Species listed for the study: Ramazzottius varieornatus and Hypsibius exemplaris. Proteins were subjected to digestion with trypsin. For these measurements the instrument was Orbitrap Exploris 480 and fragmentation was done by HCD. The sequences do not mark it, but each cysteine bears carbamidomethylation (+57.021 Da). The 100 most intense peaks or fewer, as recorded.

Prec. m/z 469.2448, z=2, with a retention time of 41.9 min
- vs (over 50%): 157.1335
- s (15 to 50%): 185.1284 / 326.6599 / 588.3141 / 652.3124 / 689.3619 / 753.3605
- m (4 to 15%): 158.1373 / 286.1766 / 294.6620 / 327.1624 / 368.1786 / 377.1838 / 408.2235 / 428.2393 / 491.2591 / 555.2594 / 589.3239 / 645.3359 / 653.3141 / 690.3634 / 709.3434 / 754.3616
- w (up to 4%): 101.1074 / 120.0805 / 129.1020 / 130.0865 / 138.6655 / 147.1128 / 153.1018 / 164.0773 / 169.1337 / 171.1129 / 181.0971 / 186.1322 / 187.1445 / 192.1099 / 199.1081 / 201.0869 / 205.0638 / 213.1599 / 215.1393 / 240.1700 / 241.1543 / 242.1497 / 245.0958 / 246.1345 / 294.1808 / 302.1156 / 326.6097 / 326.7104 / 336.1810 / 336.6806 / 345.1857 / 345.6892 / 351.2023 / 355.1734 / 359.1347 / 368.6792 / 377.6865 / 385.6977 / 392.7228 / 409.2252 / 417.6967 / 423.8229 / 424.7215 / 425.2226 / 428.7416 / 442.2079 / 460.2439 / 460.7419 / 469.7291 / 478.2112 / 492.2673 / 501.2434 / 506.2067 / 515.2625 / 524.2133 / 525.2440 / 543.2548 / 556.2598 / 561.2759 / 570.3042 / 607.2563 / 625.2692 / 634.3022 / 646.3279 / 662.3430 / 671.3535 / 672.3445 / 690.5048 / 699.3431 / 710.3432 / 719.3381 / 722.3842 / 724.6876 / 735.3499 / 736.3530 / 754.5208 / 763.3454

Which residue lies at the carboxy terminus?
Lysine, K.

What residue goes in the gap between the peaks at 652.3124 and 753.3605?
gap=101.0481; residue=threonine (T); residue mass=101.0477

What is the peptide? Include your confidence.
AITPM(ox)GGFK
Estimated probability: 0.99

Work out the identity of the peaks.
157.13 [a2] | 185.13 [b2] | 652.31 [y6] | 753.36 [y7] | 689.36 [y7-CH4SO] | 588.31 [y6-CH4SO] | 326.66 [y6++] | 377.18 [y7++] | 754.36 [y7 M+1] | 653.31 [y6 M+1] | 690.36 [y7-CH4SO M+1] | 408.22 [y4] | 286.18 [b3] | 555.26 [y5] | 158.14 [a2 M+1] | 294.66 [y6-CH4SO++] | 491.26 [y5-CH4SO] | 327.16 [y6++ M+1] | 368.18 [y7-H2O++] | 129.10 [y1-H2O] | 460.24 [parent-H2O++] | 377.69 [y7++ M+1] | 215.14 [IT internal] | 345.19 [y7-CH4SO++] | 147.11 [y1] | 735.35 [y7-H2O] | 130.09 [y1-NH3] | 186.13 [b2 M+1] | 460.74 [parent-H2O++ M+1] | 245.10 [PM(ox) internal] | 171.11 [TP-CO internal] | 187.14 [IT-CO internal] | 181.10 [TP-H2O internal] | 506.21 [PM(ox)GGF internal] | 409.23 [y4 M+1] | 368.68 [y7-H2O++ M+1] | 556.26 [y5 M+1] | 736.35 [y7-H2O M+1] | 120.08 [immonium F] | 351.20 [y3] | 424.72 [y8-H2O++] | 425.22 [y8-H2O++ M+1] | 199.11 [TP internal] | 294.18 [y2] | 302.12 [PM(ox)G internal] | 205.06 [M(ox)G internal] | 345.69 [y7-CH4SO++ M+1] | 492.27 [y5-CH4SO M+1] | 101.11 [immonium K]